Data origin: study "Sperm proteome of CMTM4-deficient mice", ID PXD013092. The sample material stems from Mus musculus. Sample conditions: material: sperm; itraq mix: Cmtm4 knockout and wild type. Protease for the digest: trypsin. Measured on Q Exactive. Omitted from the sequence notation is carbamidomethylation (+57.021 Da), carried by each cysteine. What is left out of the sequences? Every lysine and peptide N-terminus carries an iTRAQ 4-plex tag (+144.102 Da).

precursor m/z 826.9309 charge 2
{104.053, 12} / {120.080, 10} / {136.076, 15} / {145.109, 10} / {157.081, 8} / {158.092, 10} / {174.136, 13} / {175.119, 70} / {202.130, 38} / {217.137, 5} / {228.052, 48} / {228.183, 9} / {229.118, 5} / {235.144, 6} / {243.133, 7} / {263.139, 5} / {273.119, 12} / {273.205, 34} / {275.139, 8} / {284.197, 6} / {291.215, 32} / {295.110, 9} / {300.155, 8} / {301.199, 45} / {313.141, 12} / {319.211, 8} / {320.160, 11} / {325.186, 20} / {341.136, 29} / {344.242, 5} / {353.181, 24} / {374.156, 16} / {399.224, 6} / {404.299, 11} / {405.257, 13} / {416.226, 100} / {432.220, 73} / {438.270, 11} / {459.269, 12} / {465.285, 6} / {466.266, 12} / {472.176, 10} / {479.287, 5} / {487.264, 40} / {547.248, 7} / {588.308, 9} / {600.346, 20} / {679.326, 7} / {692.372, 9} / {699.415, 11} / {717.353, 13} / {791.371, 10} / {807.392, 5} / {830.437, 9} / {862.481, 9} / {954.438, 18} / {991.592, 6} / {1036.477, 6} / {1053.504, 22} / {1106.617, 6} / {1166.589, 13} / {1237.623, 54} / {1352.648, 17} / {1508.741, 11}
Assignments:
y1: 175.119
y4: 432.220
y5: 547.248
y7: 791.371
y8: 954.438
y9: 1053.504
y10: 1166.589
y11: 1237.623
y12: 1352.648
b1: 202.130
b2: 301.199
b3: 416.226
b4: 487.264
b5: 600.346
b6: 699.415
b7: 862.481
y1-NH3: 158.092
y2-NH3: 273.119
y9-NH3: 1036.477
y13-H2O^2+: 717.353
a1: 174.136
a2: 273.205
a4: 459.269
int. ID: 229.118
int. VY-CO: 235.144
int. VY: 263.139
int. AIV: 284.197
int. YM: 295.110
int. N[Deamidated]AI: 300.155
int. VN[Deamidated]AI: 399.224
imm. M: 104.053
imm. Y: 136.076
tag ion: 145.109
First choice: GVN[Deamidated]AIVYMIDAADR
Chance of being right: 0.90
Could also be: nothing close
Calculated mass: 1651.8361 Da
Backbone bonds with an ion: 10 of 13
Protein match: ADP-ribosylation factor-like protein 8B (Arl8b, Q9CQW2)
Location: 88-101
Residues whose order the peaks leave open: M8-I9, A11-D13